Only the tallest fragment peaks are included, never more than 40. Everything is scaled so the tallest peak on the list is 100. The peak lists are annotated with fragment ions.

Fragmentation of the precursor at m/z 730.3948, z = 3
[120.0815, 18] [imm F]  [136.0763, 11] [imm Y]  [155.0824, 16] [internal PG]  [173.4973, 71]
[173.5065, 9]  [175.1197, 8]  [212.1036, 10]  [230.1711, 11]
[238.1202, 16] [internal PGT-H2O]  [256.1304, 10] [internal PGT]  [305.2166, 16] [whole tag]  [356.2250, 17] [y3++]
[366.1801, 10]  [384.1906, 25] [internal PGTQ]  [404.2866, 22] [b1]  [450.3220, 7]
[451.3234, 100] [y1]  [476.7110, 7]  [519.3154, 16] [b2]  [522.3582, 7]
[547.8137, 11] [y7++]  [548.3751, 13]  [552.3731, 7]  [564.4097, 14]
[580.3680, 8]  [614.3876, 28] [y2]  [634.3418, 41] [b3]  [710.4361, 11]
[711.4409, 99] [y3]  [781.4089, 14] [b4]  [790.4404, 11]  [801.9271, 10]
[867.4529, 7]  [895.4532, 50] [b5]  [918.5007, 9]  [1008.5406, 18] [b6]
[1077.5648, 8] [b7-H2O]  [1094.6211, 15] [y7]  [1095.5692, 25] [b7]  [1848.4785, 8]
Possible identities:
1. [TMTpro]-VN[Deamidated]DFNLSPGTQPYK[TMTpro] 99%
Chemical formula: C87[13C]14H155N19[15N]4O30
Explained intensity: 71%
Cleavages seen: 10 of 13
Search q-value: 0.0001
Source protein: Eukaryotic translation initiation factor 2A (Eif2a, Q8BJW6)
Organism: Mus musculus
Measured neutral mass: 2188.163 Da

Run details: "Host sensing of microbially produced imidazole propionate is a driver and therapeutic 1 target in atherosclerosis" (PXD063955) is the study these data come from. Organism of origin: Mus musculus. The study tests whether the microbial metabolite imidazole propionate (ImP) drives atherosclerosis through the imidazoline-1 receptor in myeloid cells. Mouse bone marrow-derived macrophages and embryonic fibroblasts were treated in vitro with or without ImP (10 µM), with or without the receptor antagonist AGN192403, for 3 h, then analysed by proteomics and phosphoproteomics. Proteolytic enzyme: trypsin. Acquisition: HCD on Orbitrap Fusion.